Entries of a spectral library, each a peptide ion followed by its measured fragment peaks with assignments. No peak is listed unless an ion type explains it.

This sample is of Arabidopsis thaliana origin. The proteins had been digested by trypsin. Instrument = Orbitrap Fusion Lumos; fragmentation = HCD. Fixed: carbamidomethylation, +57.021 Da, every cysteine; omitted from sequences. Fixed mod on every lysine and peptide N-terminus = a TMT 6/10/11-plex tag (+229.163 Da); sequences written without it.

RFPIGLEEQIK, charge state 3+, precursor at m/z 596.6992
193.639=7 <b1²⁺>
230.170=25 <cleaved tag>
315.700=5 <b3²⁺>
372.242=8 <b4²⁺>
376.276=100 <y1>
386.271=9 <b1>
392.240=4 <b5-NH3²⁺>
400.753=17 <b5²⁺>
457.295=18 <b6²⁺>
489.360=58 <y2>
516.313=15 <b2-NH3>
521.817=61 <b7²⁺>
533.340=4 <b2>
586.338=53 <b8²⁺>
590.695=35 <precursor-H2O³⁺>
591.026=62 <precursor-NH3³⁺>
599.404=5 <y3-H2O>
600.392=18 <y3-NH3>
617.419=45 <y3>
628.377=5 <y9²⁺>
650.367=52 <b9²⁺>
692.910=5 <y10-H2O²⁺>
706.910=13 <b10²⁺>
715.482=6 <a4>
726.450=12 <b4-NH3>
728.451=8 <y4-H2O>
743.472=6 <b4>
746.461=41 <y4>
783.472=26 <b5-NH3>
800.498=13 <b5>
857.494=7 <y5-H2O>
875.503=23 <y5>
885.589=9 <a6>
896.555=12 <b6-NH3>
913.582=10 <b6>
1014.631=5 <a7>
1025.597=6 <b7-NH3>
1042.625=12 <b7>
1045.608=10 <y7>
1143.671=5 <a8>
1171.668=14 <b8>
1299.724=8 <b9>
Estimated confidence: very high, 99%

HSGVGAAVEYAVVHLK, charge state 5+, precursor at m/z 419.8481
110.071=36 <imm(H)>
136.076=38 <imm(Y)>
143.118=5 <int AV-CO>
171.113=6 <int AV>
207.113=6 <int YA-CO>
230.171=29 <cleaved tag>
235.108=11 <int YA>
237.135=10 <int VH>
247.140=5 <b3-H2O²⁺>
256.145=7 <b3²⁺>
305.680=13 <b4²⁺>
313.714=43 <y3²⁺>
334.191=100 <b5²⁺>
336.205=4 <int VVH>
363.248=12 <y4²⁺>
367.230=6 <b1>
369.710=90 <b6²⁺>
376.277=51 <y1>
405.228=37 <b7²⁺>
412.783=8 <y5²⁺>
448.302=16 <y6²⁺>
489.361=51 <y2>
511.285=15 <b3>
529.833=10 <y7²⁺>
585.351=5 <y8-H2O²⁺>
610.356=7 <b4>
626.421=34 <y3>
667.375=18 <b5>
725.489=12 <y4>
738.412=18 <b6>
809.449=17 <b7>
Estimated confidence: very high, 99%

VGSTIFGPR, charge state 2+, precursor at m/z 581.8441
112.087=4 <imm(R-NH3)>
120.081=6 <imm(F)>
158.092=5 <y1-NH3>
175.119=14 <y1>
230.171=100 <cleaved tag>
255.146=14 <y2-NH3>
301.244=15 <a1>
312.167=20 <y3-NH3>
329.194=6 <y3>
329.240=19 <b1>
386.261=5 <b2>
459.235=7 <y4-NH3>
473.294=5 <b3>
476.262=4 <y4>
546.346=3 <a4>
556.330=4 <b4-H2O>
572.842=10 <precursor-H2O²⁺>
574.342=18 <b4>
659.430=8 <a5>
687.427=27 <b5>
690.394=3 <y6>
777.428=4 <y7>
834.451=25 <y8>
891.517=13 <b7>
Estimated confidence: very high, 99%

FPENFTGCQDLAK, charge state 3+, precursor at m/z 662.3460
120.081=31 <imm(F)>
133.043=12 <imm(C(cam))>
218.059=8 <int GC>
230.170=25 <cleaved tag>
244.093=9 <int EN>
289.097=6 <int CQ>
349.245=4 <a1>
376.276=73 <y1>
377.239=29 <b1>
393.240=7 <y5-H2O²⁺>
404.124=10 <int CQD>
447.313=100 <y2>
560.397=45 <y3>
603.334=22 <b3>
675.424=50 <y4>
689.383=7 <a4>
717.377=67 <b4>
786.458=15 <y5-NH3>
803.486=14 <y5>
836.451=15 <a5>
864.446=41 <b5>
937.500=6 <a6>
947.484=8 <b6-H2O>
963.513=5 <y6>
965.494=23 <b6>
1004.506=6 <b7-H2O>
1005.497=4 <b7-NH3>
1020.534=11 <y7>
1022.517=24 <b7>
1154.546=6 <a8>
1182.544=7 <b8>
1425.629=8 <b10>
Estimated confidence: very high, 99%